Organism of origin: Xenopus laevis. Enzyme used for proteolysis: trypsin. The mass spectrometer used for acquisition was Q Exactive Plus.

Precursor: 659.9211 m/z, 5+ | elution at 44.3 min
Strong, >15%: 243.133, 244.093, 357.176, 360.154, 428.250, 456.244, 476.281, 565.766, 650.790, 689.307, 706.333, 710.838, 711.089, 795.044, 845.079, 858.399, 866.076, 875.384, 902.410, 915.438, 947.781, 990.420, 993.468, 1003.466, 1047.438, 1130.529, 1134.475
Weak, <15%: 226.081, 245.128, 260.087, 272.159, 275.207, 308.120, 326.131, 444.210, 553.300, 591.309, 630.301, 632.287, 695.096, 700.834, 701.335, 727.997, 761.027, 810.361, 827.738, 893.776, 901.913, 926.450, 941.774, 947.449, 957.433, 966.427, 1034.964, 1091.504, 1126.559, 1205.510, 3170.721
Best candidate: IENVPFDVTVLHESPAM[Oxidation]AAQHGMVDDGSGKK (prob. 0.99)
Modified residues: oxidation on M17 | Theoretical neutral mass: 3294.5649 Da | Measured neutral mass: 3294.569 Da | Order not fixed by the main ion series: I1-E2, V8-T9, P15-M17, A18-Q20, G22-V24, G27-G29
Annotation:
- 226.081: EN-H2O internal
- 243.133: b2
- 244.093: EN internal
- 245.128: PF internal
- 260.087: DGS internal
- 275.207: y2
- 357.176: b3
- 360.154: PFD internal
- 428.250: a4
- 456.244: b4
- 476.281: y5
- 553.300: b5
- 565.766: y11++
- 591.309: y6
- 689.307: y7-NH3
- 700.834: y14++
- 701.335: y14++ isotope
- 706.333: y7
- 727.997: y21+++
- 761.027: y22+++
- 827.738: y24+++
- 858.399: y17++
- 866.076: y25+++
- 901.913: y18++
- 947.449: y27+++
- 957.433: y19-H2O++
- 966.427: y19++
- 993.468: y10
- 1034.964: y20++
- 1091.504: y21++
- 1130.529: y11